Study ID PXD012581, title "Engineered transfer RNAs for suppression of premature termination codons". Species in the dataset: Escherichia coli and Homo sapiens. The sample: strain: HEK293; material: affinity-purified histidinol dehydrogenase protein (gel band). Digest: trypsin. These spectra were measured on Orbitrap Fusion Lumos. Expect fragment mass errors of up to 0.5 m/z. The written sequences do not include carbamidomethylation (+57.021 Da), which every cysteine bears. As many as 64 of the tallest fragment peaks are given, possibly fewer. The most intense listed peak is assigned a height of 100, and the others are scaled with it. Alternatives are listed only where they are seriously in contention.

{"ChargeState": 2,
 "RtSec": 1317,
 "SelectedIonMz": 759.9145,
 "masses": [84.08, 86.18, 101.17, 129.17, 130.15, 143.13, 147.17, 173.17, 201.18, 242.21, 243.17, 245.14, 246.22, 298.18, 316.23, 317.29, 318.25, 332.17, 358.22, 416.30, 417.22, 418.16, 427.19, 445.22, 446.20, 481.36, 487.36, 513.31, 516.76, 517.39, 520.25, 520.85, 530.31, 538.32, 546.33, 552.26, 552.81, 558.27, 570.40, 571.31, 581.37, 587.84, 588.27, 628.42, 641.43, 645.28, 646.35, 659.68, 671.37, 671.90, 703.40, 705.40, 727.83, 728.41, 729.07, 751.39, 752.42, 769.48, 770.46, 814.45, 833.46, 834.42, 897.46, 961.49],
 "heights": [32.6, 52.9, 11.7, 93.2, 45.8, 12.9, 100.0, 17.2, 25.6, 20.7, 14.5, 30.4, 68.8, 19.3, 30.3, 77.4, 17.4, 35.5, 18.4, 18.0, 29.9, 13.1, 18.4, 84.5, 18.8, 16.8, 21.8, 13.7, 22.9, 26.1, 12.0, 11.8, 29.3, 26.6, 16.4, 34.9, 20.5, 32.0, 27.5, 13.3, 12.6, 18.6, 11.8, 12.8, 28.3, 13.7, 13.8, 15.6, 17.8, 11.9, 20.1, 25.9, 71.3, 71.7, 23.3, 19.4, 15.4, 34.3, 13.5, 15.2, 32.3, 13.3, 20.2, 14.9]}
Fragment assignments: y1 = 147.17 | y2 = 246.22 | y3 = 317.29 | y4 = 416.30 | y5 = 487.36 | y7 = 705.40 | y8 = 833.46 | y9 = 961.49 | y9++ = 481.36 | y13++ = 703.40 | b2 = 201.18 | b3 = 316.23 | b4 = 445.22 | b5 = 558.27 | b7 = 814.45 | b10++ = 552.26 | y1-H2O = 129.17 | b3-H2O = 298.18 | b4-H2O = 427.19 | a2 = 173.17 | a5 = 530.31 | a4 or y8++ = 417.22 | b4 iso1 = 446.20 | y8 iso1 = 834.42
Shortlist:
#1 LSDELKQAM[Oxidation]AVAVK | 99%
Molecular formula: C65H115N17O22S | Protein match: Histidinol dehydrogenase (hisD, Q8X8T3) | Residues: 80-93 | Protein's organism: Escherichia coli | Measured neutral mass: 1517.814 Da